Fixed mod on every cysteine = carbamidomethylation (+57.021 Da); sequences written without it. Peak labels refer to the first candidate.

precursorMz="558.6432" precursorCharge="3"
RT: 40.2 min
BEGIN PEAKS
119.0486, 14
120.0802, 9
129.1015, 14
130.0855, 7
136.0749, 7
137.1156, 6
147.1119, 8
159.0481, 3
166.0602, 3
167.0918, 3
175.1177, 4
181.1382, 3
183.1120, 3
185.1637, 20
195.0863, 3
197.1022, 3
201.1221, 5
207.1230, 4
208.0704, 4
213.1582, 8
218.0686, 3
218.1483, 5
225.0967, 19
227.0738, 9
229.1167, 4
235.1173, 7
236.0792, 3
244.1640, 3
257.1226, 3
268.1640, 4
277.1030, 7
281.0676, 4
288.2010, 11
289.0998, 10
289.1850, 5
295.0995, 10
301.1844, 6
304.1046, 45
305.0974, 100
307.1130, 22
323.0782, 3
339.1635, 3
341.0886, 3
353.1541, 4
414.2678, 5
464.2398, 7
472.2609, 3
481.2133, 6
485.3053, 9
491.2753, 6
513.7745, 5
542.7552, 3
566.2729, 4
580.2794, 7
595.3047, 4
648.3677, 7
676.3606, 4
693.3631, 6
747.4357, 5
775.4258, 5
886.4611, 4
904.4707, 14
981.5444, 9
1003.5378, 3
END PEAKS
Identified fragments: y(1) +K 147.11; y(2) +A 218.15; y(3) +A 289.19; y(5) +PV 485.31; y(6) +Y 648.37; y(7) +V 747.44; y(9) +PH 981.54; y(9)++ 491.28; b(2) +SH 225.10; b(3) +Q 353.15; b(4) +Q 481.21; b(5) +V 580.28; b(6) +I 693.36; b(8)++ +PH 464.24; b(9)++ +V 513.77; b(10)++ +Y 595.30; y(1)-H2O 129.10; y(1)-NH3 130.09; y(2)-NH3 201.12; a(2) 197.10; int(PVA) 268.16; imm. Y 136.07
Likeliest peptide: SHQQVIPHVYPVAAK
How sure: 99%
Mods: none
Monoisotopic mass: 1672.9049 Da
Error: +1.7 ppm
Backbone bonds with an ion: 11 of 14
Protein match: Latent-transforming growth factor beta-binding protein 1 (LTBP1, Q14766)
Observed mass: 1672.908 Da
Order taken from the database: S1-H2, P7-H8, P11-V12

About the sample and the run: In terms of species, the sample is from Homo sapiens. Recorded for this sample: strain: MDA-MB-231; material: conditioned medium (secretome); method: SILAC, Q Exactive. Frag. method: HCD.